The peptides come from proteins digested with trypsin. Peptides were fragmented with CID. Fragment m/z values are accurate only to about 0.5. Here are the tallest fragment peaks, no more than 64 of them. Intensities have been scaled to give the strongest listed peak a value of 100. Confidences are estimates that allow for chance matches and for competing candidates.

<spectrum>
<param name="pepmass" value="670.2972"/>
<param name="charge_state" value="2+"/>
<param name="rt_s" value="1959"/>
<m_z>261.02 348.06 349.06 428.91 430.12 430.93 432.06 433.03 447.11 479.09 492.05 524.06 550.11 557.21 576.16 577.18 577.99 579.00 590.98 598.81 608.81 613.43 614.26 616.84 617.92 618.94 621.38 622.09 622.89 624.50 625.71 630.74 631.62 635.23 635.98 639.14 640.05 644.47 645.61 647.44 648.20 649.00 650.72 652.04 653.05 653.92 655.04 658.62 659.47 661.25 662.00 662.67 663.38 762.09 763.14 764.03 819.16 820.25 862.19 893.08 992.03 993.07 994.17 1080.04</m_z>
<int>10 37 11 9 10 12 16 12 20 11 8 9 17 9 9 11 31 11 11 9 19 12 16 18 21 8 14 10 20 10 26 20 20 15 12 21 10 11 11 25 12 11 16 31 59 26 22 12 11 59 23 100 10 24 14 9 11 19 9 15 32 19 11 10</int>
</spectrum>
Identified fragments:
261.02,y2 or b2
348.06,y3
447.11,y4
479.09,b4
550.11,a5
576.16,y5
577.99,b5
579.00,b5 iso1
635.23,b6
661.25,p-H2O^2+
762.09,y7
763.14,y7 iso1
893.08,b8
992.03,b9
993.07,b9 iso1
Best hit: (ac)-AM(ox)AM(ox)VGEEVSNK, near certain
Chemical formula: C53H90N14O22S2; Theoretical neutral mass: 1338.5796 Da; Matched intensity: 28%; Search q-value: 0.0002; Precursor neutral mass: 1338.580 Da; Stretches of unproven order: A1-M4, S10-K12